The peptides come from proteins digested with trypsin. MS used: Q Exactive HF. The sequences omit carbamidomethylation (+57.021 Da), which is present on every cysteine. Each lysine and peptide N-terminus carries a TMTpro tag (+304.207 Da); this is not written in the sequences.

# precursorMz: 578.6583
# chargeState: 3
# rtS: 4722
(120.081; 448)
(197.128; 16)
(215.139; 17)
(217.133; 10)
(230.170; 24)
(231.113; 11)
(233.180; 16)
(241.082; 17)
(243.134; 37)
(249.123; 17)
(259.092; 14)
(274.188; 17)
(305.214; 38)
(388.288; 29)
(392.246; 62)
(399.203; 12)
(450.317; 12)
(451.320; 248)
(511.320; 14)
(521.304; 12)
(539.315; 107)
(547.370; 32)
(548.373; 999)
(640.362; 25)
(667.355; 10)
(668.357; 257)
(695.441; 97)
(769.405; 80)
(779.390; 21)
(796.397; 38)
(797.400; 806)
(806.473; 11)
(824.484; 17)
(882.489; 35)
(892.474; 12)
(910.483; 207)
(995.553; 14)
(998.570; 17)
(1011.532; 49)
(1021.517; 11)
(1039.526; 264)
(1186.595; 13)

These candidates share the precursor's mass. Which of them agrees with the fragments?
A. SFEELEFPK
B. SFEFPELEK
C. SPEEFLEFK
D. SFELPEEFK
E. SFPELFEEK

Answer: A
Matched b and y fragment ions: 11 for A, 4 for B, 2 for C, 4 for D and 3 for E.

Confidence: 0.99
Ion assignments:
451.320: y1
548.373: y2
695.441: y3
824.484: y4
392.246: b1
539.315: b2
668.357: b3
797.400: b4
910.483: b5
1039.526: b6
1186.595: b7
806.473: y4-H2O
521.304: b2-H2O
779.390: b4-H2O
892.474: b5-H2O
1021.517: b6-H2O
511.320: a2
640.362: a3
769.405: a4
882.489: a5
1011.532: a6
215.139: int EL-CO
241.082: int EE-H2O
243.134: int EL
259.092: int EE
120.081: immonium F
305.214: whole tag